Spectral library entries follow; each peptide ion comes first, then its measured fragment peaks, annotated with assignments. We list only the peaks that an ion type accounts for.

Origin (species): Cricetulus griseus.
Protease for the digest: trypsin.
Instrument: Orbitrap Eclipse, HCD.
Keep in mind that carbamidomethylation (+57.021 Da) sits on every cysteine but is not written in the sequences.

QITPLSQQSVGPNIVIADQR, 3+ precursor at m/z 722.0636
    1082.5961 1000 = p++
    701.3953 863 = y6
    602.3268 662 = y5
    303.1779 562 = y2
    1025.5747 479 = y9
    489.2423 322 = y4
    814.4792 213 = y7
    513.2916 199 = y9++
    325.1875 167 = b3-H2O
    343.1981 160 = b3
    965.5066 155 = b9-H2O
    242.1501 152 = b2
    212.1031 152 = int. PN
    326.1713 151 = b3-NH3
    269.1248 144 = int. GPN
    1181.6650 141 = y11
    1065.5721 130 = b10-H2O isotope
    1268.6971 128 = y12
    928.5223 127 = y8
    1064.5765 121 = b10-H2O
    1121.5961 114 = b11-H2O
    214.1551 111 = a2
    175.1189 109 = y1
    418.2054 99 = y3
    216.0980 99 = int. SQ
    382.2092 98 = int. GPNI
    554.2940 97 = int. PLSQQ
    983.5142 94 = b9
    553.3360 88 = b5
    768.4268 82 = b7
    1139.6068 76 = b11
    911.4874 76 = y17++
    640.3676 75 = b6
    622.3571 73 = b6-H2O
    896.4832 69 = b8
    541.8033 66 = y10++
    750.4160 62 = b7-H2O
P(correct): 99%

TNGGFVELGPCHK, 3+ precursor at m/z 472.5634
    598.2786 1000 = y5
    711.3628 579 = y6
    840.4058 528 = y7
    541.2564 363 = y4
    262.1195 190 = int. GGF
    822.3958 189 = y7-H2O
    284.1725 185 = y2
    216.0983 183 = b2
    600.7974 159 = y11++
    299.6428 138 = y5++
    356.1851 123 = y6++
    129.1024 117 = y1-H2O
    411.7014 113 = y7-H2O++
    147.1130 112 = y1
    649.3054 111 = y12-NH3++
    470.2395 106 = y8++
    199.0716 92 = b2-NH3
    460.1842 88 = b5-NH3
    229.0936 81 = int. NGG
    266.1618 80 = y2-H2O
P(correct): 99%